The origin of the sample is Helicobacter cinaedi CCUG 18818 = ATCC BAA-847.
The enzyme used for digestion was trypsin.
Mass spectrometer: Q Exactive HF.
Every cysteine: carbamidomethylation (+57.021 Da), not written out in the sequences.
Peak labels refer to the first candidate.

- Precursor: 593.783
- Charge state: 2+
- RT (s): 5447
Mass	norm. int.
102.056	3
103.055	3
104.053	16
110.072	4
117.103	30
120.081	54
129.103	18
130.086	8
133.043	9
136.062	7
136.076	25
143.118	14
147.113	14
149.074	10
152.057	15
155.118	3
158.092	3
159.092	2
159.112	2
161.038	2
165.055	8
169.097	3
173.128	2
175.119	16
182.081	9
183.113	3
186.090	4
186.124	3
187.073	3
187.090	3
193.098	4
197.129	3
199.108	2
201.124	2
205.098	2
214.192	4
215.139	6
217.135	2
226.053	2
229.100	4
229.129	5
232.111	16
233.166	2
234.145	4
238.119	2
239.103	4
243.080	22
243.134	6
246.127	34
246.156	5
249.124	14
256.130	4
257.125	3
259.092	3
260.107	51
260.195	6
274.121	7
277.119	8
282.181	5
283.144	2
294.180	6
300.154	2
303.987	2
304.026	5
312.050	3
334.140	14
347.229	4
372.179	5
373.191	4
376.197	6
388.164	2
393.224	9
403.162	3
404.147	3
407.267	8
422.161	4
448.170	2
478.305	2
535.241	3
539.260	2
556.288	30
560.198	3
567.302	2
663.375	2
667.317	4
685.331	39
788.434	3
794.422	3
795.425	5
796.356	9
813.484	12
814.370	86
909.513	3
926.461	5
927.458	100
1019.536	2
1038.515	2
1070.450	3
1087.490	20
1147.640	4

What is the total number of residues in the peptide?
The peptide is 9 residues long.

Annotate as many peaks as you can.
y_1 +R at 175.119 | y_2 +A at 246.156 | y_3 +F at 393.224 | y_4 +Y at 556.288 | y_5 +E at 685.331 | y_6 +E at 814.370 | y_7 +I at 927.458 | y_8 +C at 1087.490 | b_2 +VC at 260.107 | b_3 +I at 373.191 | y_1-NH3 at 158.092 | y_2-NH3 at 229.129 | y_3-NH3 at 376.197 | y_4-NH3 at 539.260 | y_5-H2O at 667.317 | y_6-H2O at 796.356 | y_8-H2O++ at 535.241 | a_2 at 232.111 | internal-IE-CO at 215.139 | internal-IE at 243.134 | internal-CI-CO at 246.127 | internal-EE at 259.092 | internal-CI at 274.121 | internal-IEE at 372.179 | internal-CIE at 403.162 | imm E at 102.056 | imm F at 120.081 | imm C(cam) at 133.043 | imm Y at 136.076

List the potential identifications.
  VCIEEYFAR, probability 0.99

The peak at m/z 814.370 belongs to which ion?
The ion y_6 gives the peak at m/z 814.370; it corresponds to the last 6 residues (EEYFAR), charge 1+.